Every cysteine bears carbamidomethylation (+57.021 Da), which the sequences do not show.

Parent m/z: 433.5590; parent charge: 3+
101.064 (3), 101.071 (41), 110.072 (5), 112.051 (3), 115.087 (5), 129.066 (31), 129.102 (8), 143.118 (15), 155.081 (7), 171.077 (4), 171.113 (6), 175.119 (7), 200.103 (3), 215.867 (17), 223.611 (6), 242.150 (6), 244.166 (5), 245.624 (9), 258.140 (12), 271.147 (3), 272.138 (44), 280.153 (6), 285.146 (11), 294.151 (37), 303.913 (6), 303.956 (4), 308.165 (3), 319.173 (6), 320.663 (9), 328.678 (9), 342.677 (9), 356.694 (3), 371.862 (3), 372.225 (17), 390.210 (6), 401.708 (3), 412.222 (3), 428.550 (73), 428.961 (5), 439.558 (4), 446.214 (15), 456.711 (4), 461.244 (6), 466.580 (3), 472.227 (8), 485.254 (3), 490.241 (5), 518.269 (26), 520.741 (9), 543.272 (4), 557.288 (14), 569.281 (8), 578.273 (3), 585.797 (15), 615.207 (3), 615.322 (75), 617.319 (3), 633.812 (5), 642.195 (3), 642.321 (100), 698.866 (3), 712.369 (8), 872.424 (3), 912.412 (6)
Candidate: GPHTPPPPGAAGSR (confident, 99%)
Mods: none
Matched intensity: 31%
Bond coverage: 9 of 13
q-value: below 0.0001
Protein's organism: Mus musculus
Measured neutral mass: 1297.655 Da
Residues the ladder does not order: G1-P2, H3-P5, G12-S13
Peak annotations:
175.119,y1+
319.173,y3+
390.210,y4+
461.244,y5+
518.269,y6+
615.322,y7+
308.165,y7++
712.369,y8+
356.694,y8++
155.081,b2+
490.241,b5+
245.624,b5++
294.151,b6++
342.677,b7++
472.227,b5-H2O+
569.281,b6-H2O+
285.146,b6-H2O++
200.103,int GAA
110.072,immonium H

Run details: Sample origin: Mus musculus. The sample: genotype: wild type; health: healthy. Digestion protease: trypsin. Instrument: Q Exactive HF-X, HCD.